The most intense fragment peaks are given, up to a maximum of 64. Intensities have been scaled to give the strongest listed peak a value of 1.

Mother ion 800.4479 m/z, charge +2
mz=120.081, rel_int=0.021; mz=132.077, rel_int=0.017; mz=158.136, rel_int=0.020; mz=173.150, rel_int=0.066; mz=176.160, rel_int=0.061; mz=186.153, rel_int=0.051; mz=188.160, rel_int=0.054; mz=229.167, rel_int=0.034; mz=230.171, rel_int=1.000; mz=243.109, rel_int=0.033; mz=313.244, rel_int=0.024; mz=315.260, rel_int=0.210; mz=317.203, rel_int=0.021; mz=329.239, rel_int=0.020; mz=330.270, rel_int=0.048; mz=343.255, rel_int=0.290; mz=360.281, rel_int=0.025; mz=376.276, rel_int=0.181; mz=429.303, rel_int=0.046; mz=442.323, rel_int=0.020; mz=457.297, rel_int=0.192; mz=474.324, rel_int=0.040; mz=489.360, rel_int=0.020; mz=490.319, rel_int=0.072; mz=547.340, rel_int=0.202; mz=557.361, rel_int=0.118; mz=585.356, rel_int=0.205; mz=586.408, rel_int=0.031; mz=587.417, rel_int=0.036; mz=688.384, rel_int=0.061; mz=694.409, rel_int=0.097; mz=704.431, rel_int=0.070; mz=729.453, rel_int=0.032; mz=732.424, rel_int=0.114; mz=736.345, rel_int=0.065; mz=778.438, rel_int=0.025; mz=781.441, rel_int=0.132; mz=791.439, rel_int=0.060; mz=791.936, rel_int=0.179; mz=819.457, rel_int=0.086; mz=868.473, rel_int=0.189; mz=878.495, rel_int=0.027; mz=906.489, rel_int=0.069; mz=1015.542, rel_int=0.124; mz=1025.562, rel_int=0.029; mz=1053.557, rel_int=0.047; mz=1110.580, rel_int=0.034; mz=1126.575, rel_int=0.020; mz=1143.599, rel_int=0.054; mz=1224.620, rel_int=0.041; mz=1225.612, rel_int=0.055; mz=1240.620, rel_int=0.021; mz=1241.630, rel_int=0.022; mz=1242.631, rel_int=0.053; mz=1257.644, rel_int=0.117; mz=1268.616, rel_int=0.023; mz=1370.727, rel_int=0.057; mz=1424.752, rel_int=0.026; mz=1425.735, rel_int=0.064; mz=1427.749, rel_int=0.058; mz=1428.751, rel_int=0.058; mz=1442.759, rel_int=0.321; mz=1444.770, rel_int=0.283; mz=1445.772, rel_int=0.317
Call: (+229.16)-LNQFSSFGNK(+229.16) [0.99]
Modified residues: a TMT 6/10/11-plex tag on the N-terminus and a TMT 6/10/11-plex tag on K10 | Chemical formula: C67[13C]8H116N16[15N]2O20 | Share of listed intensity explained: 67% | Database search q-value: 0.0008 | Measured neutral mass: 1598.881 Da | Residues the ladder does not order: none
Fragment matches: 120.081 [imm. F]; 230.171 [whole tag]; 243.109 [internal-NQ]; 315.260 [a1]; 343.255 [b1]; 376.276 [y1]; 429.303 [a2]; 457.297 [b2]; 490.319 [y2]; 547.340 [y3]; 557.361 [a3]; 585.356 [b3]; 694.409 [y4]; 704.431 [a4]; 732.424 [b4]; 781.441 [y5]; 791.439 [p-H2O++]; 791.936 [p-NH3++]; 819.457 [b5]; 868.473 [y6]; 878.495 [a6]; 906.489 [b6]; 1015.542 [y7]; 1025.562 [a7]; 1053.557 [b7]; 1110.580 [b8]; 1126.575 [y8-NH3]; 1143.599 [y8]; 1224.620 [b9]; 1225.612 [b9 isotope]; 1240.620 [y9-NH3]; 1241.630 [y9-NH3 isotope]; 1257.644 [y9]

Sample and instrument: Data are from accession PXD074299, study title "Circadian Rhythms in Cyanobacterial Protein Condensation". Taxonomy: Synechococcus elongatus PCC 7942 = FACHB-805. Experimental condition: strain: PCC 7942; time: dusk; extract: insoluble pellet fraction. Peptides were generated by digestion with trypsin. Recorded with HCD fragmentation (instrument: Orbitrap Fusion Lumos).